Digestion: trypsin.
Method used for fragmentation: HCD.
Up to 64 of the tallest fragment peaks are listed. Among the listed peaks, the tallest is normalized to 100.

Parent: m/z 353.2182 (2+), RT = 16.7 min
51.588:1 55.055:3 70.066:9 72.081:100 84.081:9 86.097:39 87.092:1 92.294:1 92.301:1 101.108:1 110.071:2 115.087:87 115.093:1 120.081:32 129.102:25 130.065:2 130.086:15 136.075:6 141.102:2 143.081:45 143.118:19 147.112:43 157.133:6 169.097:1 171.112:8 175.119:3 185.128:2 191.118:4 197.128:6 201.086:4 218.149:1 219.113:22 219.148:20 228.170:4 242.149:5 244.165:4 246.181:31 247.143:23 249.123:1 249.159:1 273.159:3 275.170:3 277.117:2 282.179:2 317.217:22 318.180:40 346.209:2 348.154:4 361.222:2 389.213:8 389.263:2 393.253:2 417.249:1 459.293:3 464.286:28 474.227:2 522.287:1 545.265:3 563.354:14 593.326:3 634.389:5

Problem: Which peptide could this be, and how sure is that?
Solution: AAVFAVK (prob. 0.99)

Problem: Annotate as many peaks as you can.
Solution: 72.08 -> imm. V; 115.09 -> a2; 143.08 -> b2; 147.11 -> y1; 318.18 -> internal AVF; 120.08 -> imm. F; 246.18 -> y2; 464.29 -> y4; 129.10 -> y1-H2O; 247.14 -> internal VF; 317.22 -> y3; 219.11 -> internal FA; 219.15 -> internal VF-CO; 143.12 -> internal AV-CO; 130.09 -> y1-NH3; 563.35 -> y5; 84.08 -> imm. K-NH3; 171.11 -> internal AV; 389.21 -> b4; 634.39 -> y6; 242.15 -> b3; 191.12 -> internal FA-CO; 228.17 -> y2-H2O; 361.22 -> a4; 282.18 -> y5++; 417.25 -> internal VFAV; 101.11 -> imm. K